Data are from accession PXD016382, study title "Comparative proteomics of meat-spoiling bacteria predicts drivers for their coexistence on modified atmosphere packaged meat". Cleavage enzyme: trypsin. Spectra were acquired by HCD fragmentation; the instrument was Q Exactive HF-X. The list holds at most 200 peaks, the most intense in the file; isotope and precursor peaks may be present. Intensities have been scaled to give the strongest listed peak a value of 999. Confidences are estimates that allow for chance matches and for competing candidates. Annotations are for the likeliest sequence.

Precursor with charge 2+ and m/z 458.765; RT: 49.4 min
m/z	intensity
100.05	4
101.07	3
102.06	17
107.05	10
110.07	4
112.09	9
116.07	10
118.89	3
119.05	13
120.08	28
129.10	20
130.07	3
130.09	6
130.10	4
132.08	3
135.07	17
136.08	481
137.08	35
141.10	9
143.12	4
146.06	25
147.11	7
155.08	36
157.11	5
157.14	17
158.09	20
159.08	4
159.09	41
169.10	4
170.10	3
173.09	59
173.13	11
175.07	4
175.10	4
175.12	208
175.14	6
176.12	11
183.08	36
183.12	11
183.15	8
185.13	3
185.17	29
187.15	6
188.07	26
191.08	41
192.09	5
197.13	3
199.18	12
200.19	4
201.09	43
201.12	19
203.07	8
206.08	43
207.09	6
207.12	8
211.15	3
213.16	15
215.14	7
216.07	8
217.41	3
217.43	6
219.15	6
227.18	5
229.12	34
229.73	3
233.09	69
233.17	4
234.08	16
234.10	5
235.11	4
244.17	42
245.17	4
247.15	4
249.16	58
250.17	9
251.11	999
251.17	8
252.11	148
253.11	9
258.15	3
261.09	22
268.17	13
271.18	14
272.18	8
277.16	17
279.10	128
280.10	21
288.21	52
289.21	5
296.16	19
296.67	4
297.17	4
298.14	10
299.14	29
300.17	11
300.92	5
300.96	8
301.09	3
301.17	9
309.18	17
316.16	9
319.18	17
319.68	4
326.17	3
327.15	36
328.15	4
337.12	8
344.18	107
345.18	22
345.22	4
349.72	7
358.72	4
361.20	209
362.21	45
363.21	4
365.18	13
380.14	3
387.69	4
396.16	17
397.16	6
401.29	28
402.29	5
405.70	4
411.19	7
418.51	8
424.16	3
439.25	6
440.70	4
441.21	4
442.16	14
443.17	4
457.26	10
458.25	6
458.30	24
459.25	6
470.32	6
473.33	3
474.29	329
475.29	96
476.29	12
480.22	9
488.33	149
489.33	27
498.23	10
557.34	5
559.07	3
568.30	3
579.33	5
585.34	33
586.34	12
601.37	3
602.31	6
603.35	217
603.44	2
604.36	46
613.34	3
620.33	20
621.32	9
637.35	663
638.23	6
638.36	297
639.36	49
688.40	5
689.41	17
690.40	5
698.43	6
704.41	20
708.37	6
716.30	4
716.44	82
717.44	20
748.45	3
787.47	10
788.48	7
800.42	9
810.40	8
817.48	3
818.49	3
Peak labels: 175.12 y1 +R | 288.21 y2 +L | 401.29 y3 +L | 488.33 y4 +S | 603.35 y5 +D | 716.44 y6 +L | 358.72 y6(2+) | 787.47 y7 +A | 201.09 b2 +EA | 157.11 y1-H2O | 158.09 y1-NH3 | 271.18 y2-NH3 | 470.32 y4-H2O | 585.34 y5-H2O | 698.43 y6-H2O | 349.72 y6-H2O(2+) | 183.08 b2-H2O | 296.16 b3-H2O | 411.19 b4-H2O | 498.23 b5-H2O | 102.06 a1 | 173.09 a2 | 298.14 internal-LDS-H2O | 316.16 internal-LDS | 112.09 R-NH3 immonium | 176.12 y1 M+1 | 289.21 y2 M+1 | 297.17 b3-H2O M+1 | 402.29 y3 M+1 | 489.33 y4 M+1 | 604.36 y5 M+1 | 717.44 y6 M+1 | 788.48 y7 M+1
Peptide: EALDSLLR
Est. probability: 99%
Calculated mass: 915.5025 Da
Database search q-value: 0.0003
Neutral mass: 915.515 Da
Order not shown by the fragments: none